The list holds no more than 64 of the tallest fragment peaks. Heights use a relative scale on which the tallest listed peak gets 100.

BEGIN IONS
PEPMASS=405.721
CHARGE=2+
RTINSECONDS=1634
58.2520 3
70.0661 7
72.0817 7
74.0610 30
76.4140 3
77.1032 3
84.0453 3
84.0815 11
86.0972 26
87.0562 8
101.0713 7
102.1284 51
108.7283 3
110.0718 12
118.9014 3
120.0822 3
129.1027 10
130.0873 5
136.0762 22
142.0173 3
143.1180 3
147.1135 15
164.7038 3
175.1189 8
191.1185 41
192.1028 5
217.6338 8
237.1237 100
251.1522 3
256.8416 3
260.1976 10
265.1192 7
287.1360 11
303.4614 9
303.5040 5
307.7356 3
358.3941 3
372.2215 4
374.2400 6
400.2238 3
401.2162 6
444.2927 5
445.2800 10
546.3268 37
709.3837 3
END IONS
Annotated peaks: 147.1135 (y1 +K) | 260.1976 (y2 +L) | 374.2400 (y3 +N) | 445.2800 (y4 +A) | 546.3268 (y5 +T) | 709.3837 (y6 +Y) | 265.1192 (b2 +TY) | 129.1027 (y1-H2O) | 130.0873 (y1-NH3) | 74.0610 (a1) | 237.1237 (a2) | 287.1360 (int TAN) | 400.2238 (int TANL) | 84.0815 (immonium K-NH3) | 86.0972 (immonium L/I) | 87.0562 (immonium N) | 136.0762 (immonium Y)
Hits: {"TYTANLK": "secure"}
Mods: none
Intensity explained: 59%
Bonds covered: 6 of 6
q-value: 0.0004
Taxon: Drosophila melanogaster

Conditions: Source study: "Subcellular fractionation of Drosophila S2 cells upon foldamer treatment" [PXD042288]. The sample was obtained from Drosophila melanogaster. Cells were separated with a subcellular protein fractionation kit with an adapted MNase step, then digested by iST with SP3. Peptides were run on nanoLC C18 with a 50-min gradient and DDA on a Q Exactive HF or Orbitrap Exploris 480. Recorded for this sample: material: cultured cells; medium: Schneider's Drosophila medium; time: 48 h. Digestion of the proteins employed trypsin. Data were collected with HCD fragmentation on Q Exactive HF.